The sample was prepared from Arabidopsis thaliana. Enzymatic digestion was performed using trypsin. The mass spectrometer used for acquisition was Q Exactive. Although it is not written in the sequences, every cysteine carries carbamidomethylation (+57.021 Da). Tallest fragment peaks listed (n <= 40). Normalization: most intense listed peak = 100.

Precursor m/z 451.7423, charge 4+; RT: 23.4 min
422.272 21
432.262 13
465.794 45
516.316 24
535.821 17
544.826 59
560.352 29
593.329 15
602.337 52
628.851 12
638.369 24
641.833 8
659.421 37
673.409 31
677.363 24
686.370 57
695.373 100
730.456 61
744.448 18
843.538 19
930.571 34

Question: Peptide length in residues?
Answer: Its length is 17 residues.

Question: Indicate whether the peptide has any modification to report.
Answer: No, none to report.

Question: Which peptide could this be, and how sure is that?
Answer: DISVDADGTSLAVKEKR
Probability correct: 99%
Close rivals: none in contention

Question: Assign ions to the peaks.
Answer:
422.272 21 y7++
432.262 13 y3+
465.794 45 y8++
516.316 24 y9++
535.821 17 y10-H2O++
544.826 59 y10++
560.352 29 y4+
593.329 15 y11-H2O++
602.337 52 y11++
628.851 12 y12-H2O++
638.369 24 ?
641.833 8 ?
659.421 37 y5+
673.409 31 ?
677.363 24 ?
686.370 57 y13-H2O++
695.373 100 y13++
730.456 61 y6+
744.448 18 ?
843.538 19 y7+
930.571 34 y8+